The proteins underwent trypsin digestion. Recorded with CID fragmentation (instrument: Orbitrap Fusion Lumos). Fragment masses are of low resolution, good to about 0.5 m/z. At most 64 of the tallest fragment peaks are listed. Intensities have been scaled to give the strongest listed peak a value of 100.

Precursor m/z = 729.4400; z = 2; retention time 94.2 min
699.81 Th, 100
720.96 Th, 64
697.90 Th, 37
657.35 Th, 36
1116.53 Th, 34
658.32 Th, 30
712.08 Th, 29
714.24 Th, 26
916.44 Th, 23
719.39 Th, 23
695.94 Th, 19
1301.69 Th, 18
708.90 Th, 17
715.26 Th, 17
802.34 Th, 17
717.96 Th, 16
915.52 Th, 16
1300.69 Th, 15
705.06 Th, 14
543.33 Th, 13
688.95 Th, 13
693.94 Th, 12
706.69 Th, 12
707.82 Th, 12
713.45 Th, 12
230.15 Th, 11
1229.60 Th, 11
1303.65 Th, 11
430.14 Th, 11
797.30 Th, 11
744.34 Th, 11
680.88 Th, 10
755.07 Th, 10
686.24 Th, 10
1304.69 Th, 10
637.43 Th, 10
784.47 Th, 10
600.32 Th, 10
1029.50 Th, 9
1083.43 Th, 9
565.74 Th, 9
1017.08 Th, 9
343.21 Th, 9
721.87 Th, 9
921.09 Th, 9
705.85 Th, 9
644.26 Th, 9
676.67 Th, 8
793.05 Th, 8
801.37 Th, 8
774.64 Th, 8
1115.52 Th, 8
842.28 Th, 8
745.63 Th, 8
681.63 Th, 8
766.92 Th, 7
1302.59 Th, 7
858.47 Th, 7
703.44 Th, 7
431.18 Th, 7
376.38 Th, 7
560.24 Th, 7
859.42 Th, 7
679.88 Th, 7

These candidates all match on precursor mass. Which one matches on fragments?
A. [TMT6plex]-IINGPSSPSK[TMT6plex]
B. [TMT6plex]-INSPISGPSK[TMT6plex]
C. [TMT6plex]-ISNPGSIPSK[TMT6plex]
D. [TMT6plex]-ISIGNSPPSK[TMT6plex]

[TMT6plex]-ISIGNSPPSK[TMT6plex], candidate D. Matched b and y ion counts: 4 for A, 4 for B, 5 for C and 13 for D.

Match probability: 99%
Fragment matches:
y1: 376.38
y3: 560.24
y4: 657.35
y5: 744.34
y6: 858.47
y7: 915.52
y9: 1115.52
b1: 343.21
b2: 430.14
b3: 543.33
b4: 600.32
b5: 714.24
b6: 801.37
b6-NH3: 784.47